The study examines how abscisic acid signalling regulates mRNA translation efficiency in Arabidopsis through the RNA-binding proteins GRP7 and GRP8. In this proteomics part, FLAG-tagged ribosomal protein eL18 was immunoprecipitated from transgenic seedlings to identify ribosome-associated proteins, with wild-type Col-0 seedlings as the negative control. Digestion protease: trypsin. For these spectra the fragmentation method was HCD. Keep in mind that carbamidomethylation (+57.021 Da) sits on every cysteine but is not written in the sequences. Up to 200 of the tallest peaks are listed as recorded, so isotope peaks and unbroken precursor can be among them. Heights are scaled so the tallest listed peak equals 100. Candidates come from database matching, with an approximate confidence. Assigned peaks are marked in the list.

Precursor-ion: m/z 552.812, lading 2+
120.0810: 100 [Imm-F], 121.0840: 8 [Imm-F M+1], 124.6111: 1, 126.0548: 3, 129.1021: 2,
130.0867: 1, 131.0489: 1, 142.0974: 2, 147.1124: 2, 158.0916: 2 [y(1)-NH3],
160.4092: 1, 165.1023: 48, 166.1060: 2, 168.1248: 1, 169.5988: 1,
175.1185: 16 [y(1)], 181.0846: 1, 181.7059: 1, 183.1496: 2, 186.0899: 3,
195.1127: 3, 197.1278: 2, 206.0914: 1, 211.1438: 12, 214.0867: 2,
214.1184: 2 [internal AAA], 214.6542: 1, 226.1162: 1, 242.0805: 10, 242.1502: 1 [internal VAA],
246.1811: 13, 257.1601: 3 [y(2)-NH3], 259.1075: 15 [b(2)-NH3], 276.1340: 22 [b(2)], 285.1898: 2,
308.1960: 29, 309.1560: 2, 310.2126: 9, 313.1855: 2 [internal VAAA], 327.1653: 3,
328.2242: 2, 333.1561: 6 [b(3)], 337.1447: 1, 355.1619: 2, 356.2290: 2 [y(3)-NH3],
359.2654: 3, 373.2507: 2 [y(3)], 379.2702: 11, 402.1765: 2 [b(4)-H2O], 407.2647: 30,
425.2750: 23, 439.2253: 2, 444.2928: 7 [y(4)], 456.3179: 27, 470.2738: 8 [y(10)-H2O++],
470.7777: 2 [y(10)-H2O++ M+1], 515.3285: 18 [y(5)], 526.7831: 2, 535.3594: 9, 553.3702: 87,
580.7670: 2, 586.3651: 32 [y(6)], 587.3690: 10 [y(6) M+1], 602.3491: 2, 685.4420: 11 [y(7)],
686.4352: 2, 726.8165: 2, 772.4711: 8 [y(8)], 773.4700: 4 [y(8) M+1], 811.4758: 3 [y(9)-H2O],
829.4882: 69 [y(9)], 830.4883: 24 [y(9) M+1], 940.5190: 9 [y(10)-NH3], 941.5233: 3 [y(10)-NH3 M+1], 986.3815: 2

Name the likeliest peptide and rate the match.
1. FQGSVAAAVVR, 99%